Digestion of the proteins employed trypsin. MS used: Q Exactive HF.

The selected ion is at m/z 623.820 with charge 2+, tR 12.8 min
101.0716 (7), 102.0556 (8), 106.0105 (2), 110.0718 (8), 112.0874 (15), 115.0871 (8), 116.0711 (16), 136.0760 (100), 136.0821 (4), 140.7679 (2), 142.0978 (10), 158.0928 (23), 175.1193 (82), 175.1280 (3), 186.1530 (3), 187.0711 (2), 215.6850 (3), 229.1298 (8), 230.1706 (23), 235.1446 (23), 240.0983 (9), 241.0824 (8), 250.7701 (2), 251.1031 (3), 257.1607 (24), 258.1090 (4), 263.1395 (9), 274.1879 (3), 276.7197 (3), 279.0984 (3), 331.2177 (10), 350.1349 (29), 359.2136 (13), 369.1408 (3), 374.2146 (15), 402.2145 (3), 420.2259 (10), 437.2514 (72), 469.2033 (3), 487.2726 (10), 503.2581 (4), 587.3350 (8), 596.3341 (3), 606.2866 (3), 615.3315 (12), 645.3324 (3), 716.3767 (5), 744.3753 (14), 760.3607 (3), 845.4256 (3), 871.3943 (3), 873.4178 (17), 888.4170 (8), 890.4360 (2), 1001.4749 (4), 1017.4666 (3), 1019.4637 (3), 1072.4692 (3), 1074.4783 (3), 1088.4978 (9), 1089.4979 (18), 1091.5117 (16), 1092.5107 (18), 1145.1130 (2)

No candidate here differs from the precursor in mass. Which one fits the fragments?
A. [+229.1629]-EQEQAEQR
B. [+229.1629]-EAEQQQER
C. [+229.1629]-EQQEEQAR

[+229.1629]-EQQEEQAR, labeled C.

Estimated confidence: very high, 99%
Peak assignments:
- 101.0716: immonium Q
- 102.0556: immonium E
- 112.0874: immonium R-NH3
- 158.0928: y1-NH3
- 175.1193: y1
- 229.1298: y2-NH3
- 230.1706: intact tag
- 331.2177: a1
- 359.2136: b1
- 374.2146: y3
- 487.2726: b2
- 503.2581: y4
- 587.3350: a3
- 615.3315: b3
- 716.3767: a4
- 744.3753: b4
- 760.3607: y6
- 845.4256: a5
- 871.3943: y7-NH3
- 873.4178: b5
- 888.4170: y7
- 1001.4749: b6